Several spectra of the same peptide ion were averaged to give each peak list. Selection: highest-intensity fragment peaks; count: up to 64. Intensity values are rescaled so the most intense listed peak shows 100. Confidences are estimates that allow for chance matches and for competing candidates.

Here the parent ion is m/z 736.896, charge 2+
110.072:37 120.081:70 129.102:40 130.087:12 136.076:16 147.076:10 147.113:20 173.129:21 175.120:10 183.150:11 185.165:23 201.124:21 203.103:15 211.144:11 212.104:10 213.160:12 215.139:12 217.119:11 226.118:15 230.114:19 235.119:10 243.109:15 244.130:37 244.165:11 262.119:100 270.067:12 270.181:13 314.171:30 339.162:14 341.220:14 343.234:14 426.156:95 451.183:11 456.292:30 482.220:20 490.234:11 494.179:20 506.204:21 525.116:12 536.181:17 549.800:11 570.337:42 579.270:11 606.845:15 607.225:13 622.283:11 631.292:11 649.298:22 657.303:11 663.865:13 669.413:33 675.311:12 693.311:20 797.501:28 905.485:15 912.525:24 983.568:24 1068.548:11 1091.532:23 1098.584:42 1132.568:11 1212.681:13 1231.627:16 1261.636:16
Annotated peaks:
456.292	y4
570.337	y5 +N
669.413	y6 +V
797.501	y7 +K
912.525	y8 +D
983.568	y9 +A
1098.584	y10 +D
549.800	y10(2+)
262.119	b2 +FN
490.234	b4 +ID
120.081	imm(F)
Best hit: FNIDADKVNPRLA
Conf.: confident
Competing matches: none close
Mods: none
Elemental formula: C65H105N19O20
From protein: Pyruvate dehydrogenase E1 component (aceE, P0AFG8)
Organism: Escherichia coli
Stretches of unproven order: F1-N2, P10-A13

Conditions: Material from Escherichia coli was analysed. The technique used to fragment the peptides was HCD.